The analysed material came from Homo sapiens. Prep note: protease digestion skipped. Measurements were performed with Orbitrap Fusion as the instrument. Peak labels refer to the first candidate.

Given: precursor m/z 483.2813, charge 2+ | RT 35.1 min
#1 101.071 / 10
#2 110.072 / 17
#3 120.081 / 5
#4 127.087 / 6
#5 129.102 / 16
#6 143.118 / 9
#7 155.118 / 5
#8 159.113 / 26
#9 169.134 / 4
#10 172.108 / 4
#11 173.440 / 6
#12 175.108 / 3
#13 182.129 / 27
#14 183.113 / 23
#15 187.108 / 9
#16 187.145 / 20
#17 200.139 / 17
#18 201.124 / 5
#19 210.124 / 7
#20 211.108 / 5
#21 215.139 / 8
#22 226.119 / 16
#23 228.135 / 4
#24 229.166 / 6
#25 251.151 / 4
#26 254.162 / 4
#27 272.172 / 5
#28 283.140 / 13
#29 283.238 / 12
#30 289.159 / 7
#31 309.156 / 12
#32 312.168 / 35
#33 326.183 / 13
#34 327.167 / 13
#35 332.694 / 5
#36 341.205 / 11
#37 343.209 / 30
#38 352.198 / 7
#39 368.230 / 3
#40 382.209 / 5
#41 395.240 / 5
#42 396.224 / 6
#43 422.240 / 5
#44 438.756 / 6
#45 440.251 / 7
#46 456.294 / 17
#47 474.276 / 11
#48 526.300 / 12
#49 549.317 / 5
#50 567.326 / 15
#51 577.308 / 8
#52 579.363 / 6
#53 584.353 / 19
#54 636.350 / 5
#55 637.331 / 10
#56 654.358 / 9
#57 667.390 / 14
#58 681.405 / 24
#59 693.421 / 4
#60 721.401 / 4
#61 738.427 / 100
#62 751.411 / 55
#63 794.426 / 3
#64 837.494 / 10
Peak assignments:
- y3 +PRA, 343.209
- y4 +I, 456.294
- y5 +Q, 584.353
- y6 +P, 681.405
- y6++, 341.205
- y7 +G, 738.427
- y8 +V, 837.494
- b2 +QV, 228.135
- b4 +GP, 382.209
- b8++, 438.756
- y3-NH3, 326.183
- y5-NH3, 567.326
- y6-NH3++, 332.694
- y7-NH3, 721.401
- b2-H2O, 210.124
- b2-NH3, 211.108
- a1, 101.071
- a2, 200.139
- parent-H2O++, 474.276
- internal-GPQ, 283.140
- internal-GPQI, 396.224
Proposed peptides:
#1 QVGPQIPRA | confident, 99%
Theoretical neutral mass: 964.5454 Da
Backbone bonds with an ion: 7 of 8
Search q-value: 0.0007
Protein: F-box/LRR-repeat protein 15 (FBXL15, Q9H469)
Neutral mass: 964.548 Da
Residues whose order the peaks leave open: P7-R8